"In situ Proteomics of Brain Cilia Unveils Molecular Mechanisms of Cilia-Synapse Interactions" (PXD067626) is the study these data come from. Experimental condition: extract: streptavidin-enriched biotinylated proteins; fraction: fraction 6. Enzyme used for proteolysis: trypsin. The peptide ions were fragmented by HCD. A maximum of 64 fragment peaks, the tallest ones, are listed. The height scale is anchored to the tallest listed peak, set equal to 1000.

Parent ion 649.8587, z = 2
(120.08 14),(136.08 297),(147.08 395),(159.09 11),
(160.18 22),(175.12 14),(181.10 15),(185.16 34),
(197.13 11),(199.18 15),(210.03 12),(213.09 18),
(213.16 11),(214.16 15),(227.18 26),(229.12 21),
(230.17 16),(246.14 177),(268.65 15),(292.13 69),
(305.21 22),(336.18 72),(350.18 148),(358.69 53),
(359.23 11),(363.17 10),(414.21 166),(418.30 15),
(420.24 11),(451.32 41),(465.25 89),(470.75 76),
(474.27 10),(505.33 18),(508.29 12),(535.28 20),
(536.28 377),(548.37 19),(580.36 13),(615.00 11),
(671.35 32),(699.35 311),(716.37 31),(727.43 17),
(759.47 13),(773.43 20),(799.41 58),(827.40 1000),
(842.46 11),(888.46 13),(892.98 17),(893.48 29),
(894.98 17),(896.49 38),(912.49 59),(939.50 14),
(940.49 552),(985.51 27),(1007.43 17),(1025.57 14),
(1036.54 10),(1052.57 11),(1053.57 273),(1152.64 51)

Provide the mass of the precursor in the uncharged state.
From (m/z − 1.00728) × 2 we get 1297.703 Da.

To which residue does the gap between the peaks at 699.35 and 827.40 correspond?
With a residue mass of 128.06, glutamine (Q) matches the gap of 128.05.

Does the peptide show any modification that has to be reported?
Yes. Modification list: a TMTpro tag on the N-terminus and carbamidomethylation on C1.

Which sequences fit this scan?
[+304.2071]-C[+57.0215]AYQILVQ (confidence 99%)

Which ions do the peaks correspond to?
136.08  imm(Y)
147.08  y1
185.16  internal-LV-CO
199.18  internal-IL-CO
213.16  internal-LV
227.18  internal-IL
229.12  y2-NH3
246.14  y2
292.13  internal-YQ
305.21  whole tag
359.23  y3
363.17  internal-AYQ
465.25  b1
508.29  a2
536.28  b2
671.35  a3
699.35  b3
799.41  a4
827.40  b4
912.49  a5
940.49  b5
1025.57  a6
1036.54  b6-NH3
1053.57  b6
1152.64  b7

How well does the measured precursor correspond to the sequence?
Error in ppm: +0.3 (calculated m/z 649.8585).

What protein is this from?
Serine/threonine-protein phosphatase 5 (Ppp5c, Q60676), residues 208 to 215.

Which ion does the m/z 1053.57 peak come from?
m/z 1053.57 is identified as b6, representing the first 6 residues (CAYQIL), charge 1+.

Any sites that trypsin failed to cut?
No missed cleavages.